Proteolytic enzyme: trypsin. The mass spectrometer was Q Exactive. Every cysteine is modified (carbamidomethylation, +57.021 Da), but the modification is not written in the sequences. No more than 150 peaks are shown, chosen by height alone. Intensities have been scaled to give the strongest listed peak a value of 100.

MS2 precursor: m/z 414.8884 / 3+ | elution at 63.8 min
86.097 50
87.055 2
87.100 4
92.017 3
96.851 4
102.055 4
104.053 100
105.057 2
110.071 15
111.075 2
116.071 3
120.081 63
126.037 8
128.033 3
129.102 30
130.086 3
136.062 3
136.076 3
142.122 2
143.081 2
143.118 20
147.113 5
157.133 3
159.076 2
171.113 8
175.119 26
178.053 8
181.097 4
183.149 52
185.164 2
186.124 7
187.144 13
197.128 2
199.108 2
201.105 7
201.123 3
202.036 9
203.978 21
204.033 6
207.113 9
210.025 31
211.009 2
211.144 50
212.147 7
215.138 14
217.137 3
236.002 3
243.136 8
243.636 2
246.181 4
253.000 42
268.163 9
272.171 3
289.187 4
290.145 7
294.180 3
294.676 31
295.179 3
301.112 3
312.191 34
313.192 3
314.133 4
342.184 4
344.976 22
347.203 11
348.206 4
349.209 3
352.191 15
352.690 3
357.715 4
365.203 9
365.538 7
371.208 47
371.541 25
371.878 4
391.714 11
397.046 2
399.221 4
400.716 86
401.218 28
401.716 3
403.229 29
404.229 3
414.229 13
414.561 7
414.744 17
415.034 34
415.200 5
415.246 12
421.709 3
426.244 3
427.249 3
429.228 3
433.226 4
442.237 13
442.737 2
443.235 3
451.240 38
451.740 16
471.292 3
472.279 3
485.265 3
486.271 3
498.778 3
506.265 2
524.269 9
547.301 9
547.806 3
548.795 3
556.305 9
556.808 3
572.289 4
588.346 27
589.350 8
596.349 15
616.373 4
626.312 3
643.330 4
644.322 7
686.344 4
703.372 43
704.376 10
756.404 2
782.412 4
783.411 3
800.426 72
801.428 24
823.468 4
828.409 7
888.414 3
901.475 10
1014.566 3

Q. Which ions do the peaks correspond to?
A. y1 = 175.119; y6 = 703.372; y6^2+ = 352.191; y7 = 800.426; y7^2+ = 400.716; y8 = 901.475; y8^2+ = 451.240; b2 = 211.144; b3 = 342.184; b7 = 782.412; y4-H2O = 443.235; y6-NH3 = 686.344; y7-H2O^2+ = 391.714; y8-H2O^2+ = 442.237; a2 = 183.149; int AS = 159.076; int TP-CO = 171.113; int TP-H2O = 181.097; int TP = 199.108; int EL-CO = 215.138; int EL = 243.136; int PELQAS = 626.312; immonium L/I = 86.097; immonium E = 102.055; immonium M = 104.053; immonium L/I M+1 = 87.100; immonium M M+1 = 105.057; b2 M+1 = 212.147; y6^2+ M+1 = 352.690; y7^2+ M+1 = 401.218; y7^2+ M+2 = 401.716; y8-H2O^2+ M+1 = 442.737; y8^2+ M+1 = 451.740; y6 M+1 = 704.376; b7 M+1 = 783.411; y7 M+1 = 801.428

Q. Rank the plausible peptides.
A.
#1 LPMTPELQASR: very high, 99%

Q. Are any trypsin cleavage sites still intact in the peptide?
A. Zero missed sites.